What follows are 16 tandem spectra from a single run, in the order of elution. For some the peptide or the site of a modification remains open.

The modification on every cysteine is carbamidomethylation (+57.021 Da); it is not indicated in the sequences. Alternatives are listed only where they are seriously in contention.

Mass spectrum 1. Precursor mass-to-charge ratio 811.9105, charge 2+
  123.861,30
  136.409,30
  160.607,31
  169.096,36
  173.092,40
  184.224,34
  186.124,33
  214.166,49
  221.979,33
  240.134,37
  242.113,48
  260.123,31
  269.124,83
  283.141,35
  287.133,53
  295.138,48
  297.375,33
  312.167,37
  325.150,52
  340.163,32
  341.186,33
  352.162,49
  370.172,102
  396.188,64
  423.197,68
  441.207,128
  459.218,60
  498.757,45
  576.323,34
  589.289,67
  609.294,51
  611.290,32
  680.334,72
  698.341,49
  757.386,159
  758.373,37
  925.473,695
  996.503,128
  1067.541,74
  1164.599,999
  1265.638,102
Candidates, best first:
1. AGASATPAAPAPAPSTER (90%)
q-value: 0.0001
Fragment ions:
169.096: int. PA
173.092: int. AT
240.134: int. PAA
242.113: int. SAT-H2O
260.123: int. SAT
269.124: b4-H2O
287.133: b4
340.163: b5-H2O
441.207: b6-H2O
459.218: b6
498.757: y10^2+
589.289: y5
609.294: b8-H2O
680.334: b9-H2O
698.341: b9
757.386: y7
925.473: y9
996.503: y10
1067.541: y11
1164.599: y12
1265.638: y13

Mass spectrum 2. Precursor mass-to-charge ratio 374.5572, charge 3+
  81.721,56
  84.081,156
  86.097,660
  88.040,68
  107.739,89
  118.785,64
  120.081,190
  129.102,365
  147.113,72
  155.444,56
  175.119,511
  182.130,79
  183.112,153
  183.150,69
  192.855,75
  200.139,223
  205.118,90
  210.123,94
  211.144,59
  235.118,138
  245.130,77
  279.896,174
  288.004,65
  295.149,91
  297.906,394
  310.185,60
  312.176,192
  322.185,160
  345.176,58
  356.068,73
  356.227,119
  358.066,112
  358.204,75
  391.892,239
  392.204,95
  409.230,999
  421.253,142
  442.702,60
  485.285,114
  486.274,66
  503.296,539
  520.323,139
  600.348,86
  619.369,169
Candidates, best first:
1. NLKFPLPHR (99%)
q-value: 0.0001
Fragment ions:
84.081: Imm-K-NH3
86.097: Imm-L/I
120.081: Imm-F
175.119: y1
183.150: int. PL-CO
200.139: a2
205.118: y3^2+
210.123: b2-H2O
211.144: int. PL
235.118: int. PH
295.149: y2-NH3
310.185: y5^2+
312.176: y2
356.227: b3
392.204: y3-NH3
409.230: y3
485.285: b4-H2O
486.274: b4-NH3
503.296: b4
600.348: b5
619.369: y5

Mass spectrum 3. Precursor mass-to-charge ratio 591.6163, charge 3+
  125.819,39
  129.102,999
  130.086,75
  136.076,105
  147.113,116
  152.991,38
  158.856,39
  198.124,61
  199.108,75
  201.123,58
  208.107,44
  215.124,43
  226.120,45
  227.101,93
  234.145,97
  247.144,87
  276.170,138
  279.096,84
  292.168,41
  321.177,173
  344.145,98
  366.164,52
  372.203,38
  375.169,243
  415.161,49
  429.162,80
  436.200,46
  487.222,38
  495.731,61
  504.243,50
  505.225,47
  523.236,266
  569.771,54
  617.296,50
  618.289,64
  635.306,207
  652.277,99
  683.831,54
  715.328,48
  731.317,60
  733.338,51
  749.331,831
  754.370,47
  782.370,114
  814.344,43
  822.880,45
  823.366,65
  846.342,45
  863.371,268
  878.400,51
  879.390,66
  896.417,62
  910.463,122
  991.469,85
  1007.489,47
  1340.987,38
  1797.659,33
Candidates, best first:
1. KYDLDFKNPESDSSK (99%)
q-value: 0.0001
Fragment ions:
129.102: y1-H2O
130.086: y1-NH3
136.076: Imm-Y
147.113: y1
199.108: int. PE-CO
227.101: int. PE
234.145: y2
276.170: int. FK
279.096: int. YD
292.168: b2
321.177: y3
344.145: int. DLD
366.164: y7-H2O^2+
375.169: y7^2+
429.162: int. PESD
436.200: y4
504.243: b8-NH3^2+
505.225: y5-H2O
523.236: y5
569.771: y10^2+
617.296: b5-H2O
635.306: b5
652.277: y6
683.831: y12^2+
731.317: y7-H2O
749.331: y7
782.370: b6
822.880: y14^2+
846.342: y8-NH3
863.371: y8
910.463: b7
991.469: y9
1007.489: b8-NH3

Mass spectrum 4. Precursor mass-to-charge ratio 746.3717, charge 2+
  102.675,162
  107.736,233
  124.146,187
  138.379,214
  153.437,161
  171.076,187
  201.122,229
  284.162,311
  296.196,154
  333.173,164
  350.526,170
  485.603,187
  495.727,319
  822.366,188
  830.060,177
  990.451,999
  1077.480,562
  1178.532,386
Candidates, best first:
1. LSLTSPACTEVGEK (90%)
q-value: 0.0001
Fragment ions:
201.122: b2
296.196: b3-H2O
333.173: y3
495.727: y9^2+
822.366: y7
990.451: y9
1077.480: y10
1178.532: y11

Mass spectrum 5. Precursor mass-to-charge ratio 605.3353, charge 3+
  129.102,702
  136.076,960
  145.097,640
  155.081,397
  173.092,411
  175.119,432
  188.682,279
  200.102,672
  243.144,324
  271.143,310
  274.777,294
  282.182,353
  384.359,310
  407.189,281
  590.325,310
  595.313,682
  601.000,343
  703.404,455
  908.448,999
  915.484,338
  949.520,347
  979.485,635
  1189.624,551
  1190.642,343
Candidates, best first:
1. AGAAVIAAPIAPYEESRK (90%)
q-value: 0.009
Fragment ions:
129.102: y1-H2O
136.076: Imm-Y
200.102: b3
243.144: a4
271.143: b4
282.182: int. API
595.313: y10^2+
908.448: y7
979.485: y8
1189.624: y10

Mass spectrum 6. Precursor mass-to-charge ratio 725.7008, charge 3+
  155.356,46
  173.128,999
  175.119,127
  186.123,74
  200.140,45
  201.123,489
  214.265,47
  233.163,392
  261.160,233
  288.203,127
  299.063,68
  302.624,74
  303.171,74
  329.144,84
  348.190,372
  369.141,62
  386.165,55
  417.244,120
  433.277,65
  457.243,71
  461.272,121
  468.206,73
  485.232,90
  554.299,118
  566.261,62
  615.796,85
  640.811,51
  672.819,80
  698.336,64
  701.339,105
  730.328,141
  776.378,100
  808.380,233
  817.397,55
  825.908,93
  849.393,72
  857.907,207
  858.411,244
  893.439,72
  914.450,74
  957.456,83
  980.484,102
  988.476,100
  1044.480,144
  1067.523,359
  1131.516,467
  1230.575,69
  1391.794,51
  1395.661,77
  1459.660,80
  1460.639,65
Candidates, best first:
1. TVFIVGVDNVSSQQM[Oxidation]HEIR (99%)
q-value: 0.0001
Fragment ions:
173.128: a2
175.119: y1
201.123: b2
233.163: int. FI-CO
261.160: int. FI
288.203: y2
329.144: int. VDN
348.190: b3
386.165: int. GVDN
417.244: y3
433.277: a4
461.272: b4
554.299: y4
566.261: y9^2+
615.796: y10^2+
672.819: y11^2+
698.336: y12-CH4SO^2+
701.339: y5
730.328: y12^2+
776.378: y14-CH4SO^2+
808.380: y14^2+
825.908: y15-CH4SO^2+
849.393: y15-NH3^2+
857.907: y15^2+
858.411: y15^2+ 13C
914.450: y16^2+
957.456: y7
980.484: y8-CH4SO
1044.480: y8
1067.523: y9-CH4SO
1131.516: y9
1230.575: y10
1395.661: y12-CH4SO
1459.660: y12

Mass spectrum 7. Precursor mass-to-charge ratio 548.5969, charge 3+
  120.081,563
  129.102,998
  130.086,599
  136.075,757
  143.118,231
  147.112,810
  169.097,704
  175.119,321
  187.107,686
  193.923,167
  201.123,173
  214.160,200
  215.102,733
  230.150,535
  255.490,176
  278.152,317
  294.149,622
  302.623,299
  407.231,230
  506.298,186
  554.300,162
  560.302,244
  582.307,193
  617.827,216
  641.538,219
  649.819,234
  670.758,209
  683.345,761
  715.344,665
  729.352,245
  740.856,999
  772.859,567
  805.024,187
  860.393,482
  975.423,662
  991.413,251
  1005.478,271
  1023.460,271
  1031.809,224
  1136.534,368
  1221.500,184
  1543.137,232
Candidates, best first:
1. VDMAGRDLTDYLM[Oxidation]K (85%)
2. VDM[Oxidation]AGRDLTDYLMK (5%)
These differ only in where the modification sits.
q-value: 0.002
Fragment ions, assuming the first:
129.102: y1-H2O
130.086: y1-NH3
136.075: Imm-Y
147.112: y1
187.107: a2
215.102: b2
230.150: y2-CH4SO
294.149: y2
407.231: y3
506.298: y4-CH4SO
617.827: y11-CH4SO^2+
649.819: y11^2+
683.345: y12-CH4SO^2+
715.344: y12^2+
740.856: y13-CH4SO^2+
772.859: y13^2+

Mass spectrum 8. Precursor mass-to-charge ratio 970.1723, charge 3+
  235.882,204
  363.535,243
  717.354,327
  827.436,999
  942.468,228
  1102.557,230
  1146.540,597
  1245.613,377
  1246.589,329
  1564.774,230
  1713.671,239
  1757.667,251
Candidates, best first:
1. YTQSGGVRPFGISTLVVGFDPNDKTPR (60%)
Fragment ions:
717.354: b14-H2O^2+
827.436: y7
942.468: y8
1146.540: y10
1245.613: y11

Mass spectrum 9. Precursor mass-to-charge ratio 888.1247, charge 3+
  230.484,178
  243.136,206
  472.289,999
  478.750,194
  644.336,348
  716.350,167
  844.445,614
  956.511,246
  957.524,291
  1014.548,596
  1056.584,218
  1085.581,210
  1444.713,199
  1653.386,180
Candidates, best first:
1. IEGDKATIQVYEETAGLTVGDPVTR (90%)
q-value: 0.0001
Fragment ions:
243.136: b2
472.289: y4
478.750: b9^2+
644.336: y6
844.445: y8
956.511: b9
957.524: y9
1014.548: y10
1085.581: y11
1444.713: y14

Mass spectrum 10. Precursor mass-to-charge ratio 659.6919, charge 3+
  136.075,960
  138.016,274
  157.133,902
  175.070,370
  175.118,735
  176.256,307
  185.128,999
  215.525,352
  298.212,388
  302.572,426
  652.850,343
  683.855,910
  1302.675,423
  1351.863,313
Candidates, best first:
1. ALIAGGGAPEIEIAHALAM[Oxidation]R (60%)
Fragment ions:
157.133: a2
175.118: y1
185.128: b2
298.212: b3
683.855: y12^2+

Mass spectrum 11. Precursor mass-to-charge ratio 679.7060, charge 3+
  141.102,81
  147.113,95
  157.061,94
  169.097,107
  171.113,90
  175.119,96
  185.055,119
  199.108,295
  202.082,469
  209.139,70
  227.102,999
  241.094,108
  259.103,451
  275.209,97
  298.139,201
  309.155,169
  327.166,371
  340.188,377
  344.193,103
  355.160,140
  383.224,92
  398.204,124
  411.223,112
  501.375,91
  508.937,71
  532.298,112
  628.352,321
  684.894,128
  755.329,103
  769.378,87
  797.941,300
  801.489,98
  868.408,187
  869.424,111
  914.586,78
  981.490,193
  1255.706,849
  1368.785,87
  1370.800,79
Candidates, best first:
1. SNGLAPELPEDLYHLIKK (99%)
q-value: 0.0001
Fragment ions:
141.102: int. AP-CO
147.113: y1
169.097: int. AP
171.113: int. GL
185.055: b2-NH3
199.108: int. PE-CO
202.082: b2
227.102: int. PE
241.094: b3-H2O
259.103: b3
275.209: y2
298.139: int. APE
340.188: int. PEL
355.160: b4-NH3
411.223: int. LAPE
501.375: y4
628.352: y10^2+
684.894: y11^2+
755.329: int. PEDLYH
797.941: y13^2+
801.489: y6
914.586: y7
1255.706: y10
1368.785: y11

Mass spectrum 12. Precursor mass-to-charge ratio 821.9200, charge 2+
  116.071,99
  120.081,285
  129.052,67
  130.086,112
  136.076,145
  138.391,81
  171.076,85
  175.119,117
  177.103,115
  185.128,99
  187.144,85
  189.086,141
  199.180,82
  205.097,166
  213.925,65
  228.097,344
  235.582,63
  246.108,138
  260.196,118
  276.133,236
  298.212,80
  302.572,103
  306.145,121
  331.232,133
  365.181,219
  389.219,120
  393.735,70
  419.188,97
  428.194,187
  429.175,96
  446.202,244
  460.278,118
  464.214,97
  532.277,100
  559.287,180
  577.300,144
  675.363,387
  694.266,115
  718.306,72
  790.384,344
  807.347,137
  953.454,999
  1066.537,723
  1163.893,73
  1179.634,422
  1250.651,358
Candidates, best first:
1. STGFALIYDSQEALK (99%)
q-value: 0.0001
Fragment ions:
120.081: Imm-F
130.086: y1-NH3
136.076: Imm-Y
171.076: b2-H2O
177.103: int. GF-CO
185.128: int. AL
189.086: b2
205.097: int. GF
228.097: b3-H2O
246.108: b3
260.196: y2
276.133: int. GFA
298.212: int. ALI
306.145: int. TGF
331.232: y3
389.219: int. GFAL
446.202: b5-H2O
460.278: y4
464.214: b5
559.287: b6-H2O
577.300: b6
675.363: y6
790.384: y7
953.454: y8
1066.537: y9
1179.634: y10
1250.651: y11

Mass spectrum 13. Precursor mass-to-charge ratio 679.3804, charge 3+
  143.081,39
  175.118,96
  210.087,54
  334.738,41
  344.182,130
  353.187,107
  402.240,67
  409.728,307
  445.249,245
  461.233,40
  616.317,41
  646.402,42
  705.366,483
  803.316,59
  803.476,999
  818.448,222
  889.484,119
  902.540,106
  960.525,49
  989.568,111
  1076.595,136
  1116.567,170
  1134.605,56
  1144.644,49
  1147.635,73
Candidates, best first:
1. RFATASALAASSVPSLLFAR (90%)
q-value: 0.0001
Fragment ions:
143.081: int. AA
175.118: y1
344.182: b7-H2O^2+
353.187: b7^2+
402.240: y7^2+
409.728: b8^2+
445.249: b9^2+
616.317: b6-H2O
705.366: b7
803.476: y7
818.448: b8
889.484: b9
902.540: y8
960.525: b10
989.568: y9
1076.595: y10
1116.567: b12-H2O
1147.635: y11

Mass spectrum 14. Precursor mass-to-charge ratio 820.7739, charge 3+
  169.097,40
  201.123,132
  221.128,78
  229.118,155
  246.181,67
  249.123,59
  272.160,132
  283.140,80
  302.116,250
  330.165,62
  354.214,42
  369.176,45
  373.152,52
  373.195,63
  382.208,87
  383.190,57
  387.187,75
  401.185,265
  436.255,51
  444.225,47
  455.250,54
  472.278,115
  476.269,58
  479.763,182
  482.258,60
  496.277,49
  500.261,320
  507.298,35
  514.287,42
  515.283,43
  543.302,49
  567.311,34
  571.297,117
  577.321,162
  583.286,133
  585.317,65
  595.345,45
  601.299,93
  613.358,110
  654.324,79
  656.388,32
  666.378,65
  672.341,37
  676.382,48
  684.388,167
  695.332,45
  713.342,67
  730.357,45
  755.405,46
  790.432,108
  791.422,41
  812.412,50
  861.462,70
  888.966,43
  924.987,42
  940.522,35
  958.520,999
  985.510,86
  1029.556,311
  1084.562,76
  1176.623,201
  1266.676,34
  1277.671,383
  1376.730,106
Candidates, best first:
1. VETGIIAPGM[Oxidation]VVTFAPANVTTEVK (99%)
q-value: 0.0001
Fragment ions:
169.097: int. AP
201.123: a2
221.128: int. TF-CO
229.118: b2
246.181: y2
249.123: int. TF
272.160: int. TGI
283.140: int. PAN
302.116: int. PGM[Oxidation]
330.165: b3
369.176: b4-H2O
373.152: int. APGM[Oxidation]
382.208: int. PANV
387.187: b4
401.185: int. PGM[Oxidation]V
476.269: y4
479.763: y9^2+
482.258: b5-H2O
515.283: y10^2+
577.321: y5
595.345: b6-H2O
601.299: int. PGM[Oxidation]VVT
613.358: b6
666.378: b7-H2O
676.382: y6
684.388: b7
790.432: y7
861.462: y8
888.966: y17^2+
940.522: y9-H2O
958.520: y9
985.510: b10
1029.556: y10
1084.562: b11
1176.623: y11
1266.676: b13-H2O
1277.671: y12
1376.730: y13

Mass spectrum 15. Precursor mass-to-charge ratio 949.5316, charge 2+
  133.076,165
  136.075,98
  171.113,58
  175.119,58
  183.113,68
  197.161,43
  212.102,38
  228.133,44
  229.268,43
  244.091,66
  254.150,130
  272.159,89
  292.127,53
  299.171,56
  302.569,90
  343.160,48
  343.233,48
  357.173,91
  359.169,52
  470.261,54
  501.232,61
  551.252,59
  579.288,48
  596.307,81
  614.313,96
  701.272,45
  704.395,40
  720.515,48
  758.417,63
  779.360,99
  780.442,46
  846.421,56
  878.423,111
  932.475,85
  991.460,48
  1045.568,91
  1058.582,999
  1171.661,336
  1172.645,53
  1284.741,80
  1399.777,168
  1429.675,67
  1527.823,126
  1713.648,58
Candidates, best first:
1. ISAVQDIIPALEASTTLR (90%)
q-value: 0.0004
Fragment ions:
171.113: int. AV
175.119: y1
183.113: b2-H2O
228.133: int. VQ
244.091: int. QD
254.150: b3-H2O
272.159: b3
299.171: int. AVQ
343.160: int. VQD
357.173: int. QDI
470.261: int. QDII
596.307: b6-H2O
614.313: b6
1058.582: y10
1171.661: y11
1284.741: y12
1399.777: y13
1527.823: y14

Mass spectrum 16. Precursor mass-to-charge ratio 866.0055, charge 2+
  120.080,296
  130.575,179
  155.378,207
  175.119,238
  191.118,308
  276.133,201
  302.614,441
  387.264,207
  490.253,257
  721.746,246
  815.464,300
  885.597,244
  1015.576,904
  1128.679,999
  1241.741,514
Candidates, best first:
1. AFGTLILSIEALDVLR (90%)
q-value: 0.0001
Fragment ions:
120.080: Imm-F
175.119: y1
191.118: a2
276.133: b3
815.464: y7
1015.576: y9
1128.679: y10
1241.741: y11

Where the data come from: Material from Aspergillus brasiliensis CBS 101740 was analysed. Sample conditions: strain: CBS 101740; material: conidia; treatment: pulsed light; dose: 1.24 J/cm2. Protein cleavage by trypsin. For these measurements the instrument was Q Exactive HF.